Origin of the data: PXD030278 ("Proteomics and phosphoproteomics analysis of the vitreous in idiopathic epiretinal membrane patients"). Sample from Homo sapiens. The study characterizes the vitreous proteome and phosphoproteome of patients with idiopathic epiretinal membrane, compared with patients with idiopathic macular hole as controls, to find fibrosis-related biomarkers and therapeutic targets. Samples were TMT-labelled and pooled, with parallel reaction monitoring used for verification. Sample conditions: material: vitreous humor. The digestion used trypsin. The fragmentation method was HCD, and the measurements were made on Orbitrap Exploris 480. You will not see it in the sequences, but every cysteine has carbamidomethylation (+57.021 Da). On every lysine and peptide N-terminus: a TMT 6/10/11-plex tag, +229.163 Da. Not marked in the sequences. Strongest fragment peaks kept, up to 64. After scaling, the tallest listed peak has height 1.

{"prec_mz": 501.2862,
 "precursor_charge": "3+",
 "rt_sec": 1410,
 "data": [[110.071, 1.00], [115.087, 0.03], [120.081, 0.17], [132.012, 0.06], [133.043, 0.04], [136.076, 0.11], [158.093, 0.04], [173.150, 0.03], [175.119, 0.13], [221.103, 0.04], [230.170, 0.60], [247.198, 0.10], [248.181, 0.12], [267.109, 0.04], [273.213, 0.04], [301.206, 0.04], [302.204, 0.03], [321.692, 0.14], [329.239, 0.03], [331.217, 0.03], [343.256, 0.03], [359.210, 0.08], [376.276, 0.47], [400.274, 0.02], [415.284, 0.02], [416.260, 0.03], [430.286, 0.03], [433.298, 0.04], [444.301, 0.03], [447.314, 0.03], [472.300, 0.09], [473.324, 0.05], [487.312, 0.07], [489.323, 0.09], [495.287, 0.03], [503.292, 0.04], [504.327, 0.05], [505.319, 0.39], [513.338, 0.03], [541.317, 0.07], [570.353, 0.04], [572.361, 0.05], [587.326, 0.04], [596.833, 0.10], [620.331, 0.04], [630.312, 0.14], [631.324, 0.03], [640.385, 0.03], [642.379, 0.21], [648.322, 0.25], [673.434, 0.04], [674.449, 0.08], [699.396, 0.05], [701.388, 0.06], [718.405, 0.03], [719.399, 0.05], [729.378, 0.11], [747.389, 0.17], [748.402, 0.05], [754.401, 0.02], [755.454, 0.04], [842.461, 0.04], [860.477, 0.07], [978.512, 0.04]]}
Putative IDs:
1) QIEM[+15.9949]LEHK | good
Elemental formula: C60[13C]8H114N14[15N]2O19S | Matched intensity: 48% | Cleavages seen: 4 of 7 | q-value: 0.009 | Protein: IQ motif and SEC7 domain-containing protein 3 (IQSEC3, Q9UPP2) | Residues: 301-308 | Neutral mass: 1500.837 Da | Residues the ladder does not order: Q1-M4
Peak identities: imm H = 110.071, tag ion = 230.170, y3++ = 321.692, y1 = 376.276, prec-H2O+++ = 495.287, y2 = 513.338, a3 = 572.361, y3 = 642.379, a4 = 719.399, b4-H2O = 729.378, b4 = 747.389, y4 = 755.454, b5-H2O = 842.461, b5 = 860.477